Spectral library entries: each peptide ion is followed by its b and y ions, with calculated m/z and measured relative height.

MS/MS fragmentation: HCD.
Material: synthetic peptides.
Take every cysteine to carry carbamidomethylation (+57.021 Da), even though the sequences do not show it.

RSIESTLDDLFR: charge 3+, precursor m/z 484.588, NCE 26
175.119	4	y1
243.637	2	b4++
322.187	13	y2
333.166	2	y5++
337.677	1	b6++
357.224	9	b3
389.708	6	y6++
435.271	16	y3
440.232	1	y7++
486.267	20	b4
550.298	30	y4
573.299	14	b5
665.325	100	y5
674.347	57	b6
778.409	19	y6
787.431	5	b7
879.457	2	y7
966.489	2	y8
1017.485	3	b9

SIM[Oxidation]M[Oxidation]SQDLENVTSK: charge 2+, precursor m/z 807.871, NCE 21
147.113	3	y1
201.123	3	b2
234.145	10	y2
335.193	31	y3
348.159	12	b3
434.261	6	y4
495.194	7	b4
548.304	11	y5
582.226	4	b5
677.346	10	y6
707.813	100	y12++
710.285	5	b6
764.355	2	y13++
790.430	5	y7
825.312	4	b7
905.457	12	y8
938.396	4	b8
1033.516	8	y9
1067.438	5	b9
1120.548	11	y10
1181.481	3	b10
1267.583	13	y11
1280.550	13	b11
1381.597	3	b12
1414.619	2	y12

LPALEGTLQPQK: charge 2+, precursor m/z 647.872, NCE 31
147.113	8	y1
211.144	26	b2
275.171	4	y2
282.181	55	b3
372.224	100	y3
395.265	10	b4
500.283	8	y4
507.285	2	y9++
524.308	11	b5
581.329	2	b6
591.330	76	y11++
613.367	7	y5
682.377	7	b7
714.414	8	y6
771.436	50	y7
795.461	4	b8
900.479	50	y8
923.520	10	b9
1013.563	39	y9
1084.600	43	y10
1181.652	8	y11